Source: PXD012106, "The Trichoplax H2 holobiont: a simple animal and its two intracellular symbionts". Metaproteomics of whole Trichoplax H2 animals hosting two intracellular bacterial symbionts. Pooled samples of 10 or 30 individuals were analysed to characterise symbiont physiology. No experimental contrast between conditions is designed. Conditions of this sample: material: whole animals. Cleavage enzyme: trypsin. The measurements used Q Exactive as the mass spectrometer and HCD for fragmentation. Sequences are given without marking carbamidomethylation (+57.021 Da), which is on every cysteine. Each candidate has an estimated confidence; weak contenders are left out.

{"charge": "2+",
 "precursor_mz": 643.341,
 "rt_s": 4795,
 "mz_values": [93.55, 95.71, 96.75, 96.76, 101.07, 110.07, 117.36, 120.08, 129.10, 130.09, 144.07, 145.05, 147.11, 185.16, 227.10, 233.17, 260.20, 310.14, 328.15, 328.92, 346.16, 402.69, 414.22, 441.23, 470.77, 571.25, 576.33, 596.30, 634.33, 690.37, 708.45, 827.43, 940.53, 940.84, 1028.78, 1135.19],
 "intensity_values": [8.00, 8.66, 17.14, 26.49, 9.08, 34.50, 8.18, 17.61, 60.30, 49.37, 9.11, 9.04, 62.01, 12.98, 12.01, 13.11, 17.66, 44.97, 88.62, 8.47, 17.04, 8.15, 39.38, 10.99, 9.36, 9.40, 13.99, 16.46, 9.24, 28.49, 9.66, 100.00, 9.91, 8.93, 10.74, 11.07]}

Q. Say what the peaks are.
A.
y1 +K	147.11
y2 +L	260.20
y5 +TSQ	576.33
y6 +N	690.37
y7 +H	827.43
y7 2+	414.22
y8 +I	940.53
y8 2+	470.77
b1 +[+42.0106]-T	144.07
b3 +TT	346.16
b5 +IH	596.30
y1-H2O	129.10
y1-NH3	130.09
b2-H2O	227.10
b3-H2O	328.15
b4-H2O	441.23
parent-H2O 2+	634.33
imm. Q	101.07
imm. H	110.07

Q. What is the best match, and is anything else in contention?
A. [+42.0106]-TTTIHNTSQLK
ID confidence: 99%
Alternative assignments: nothing close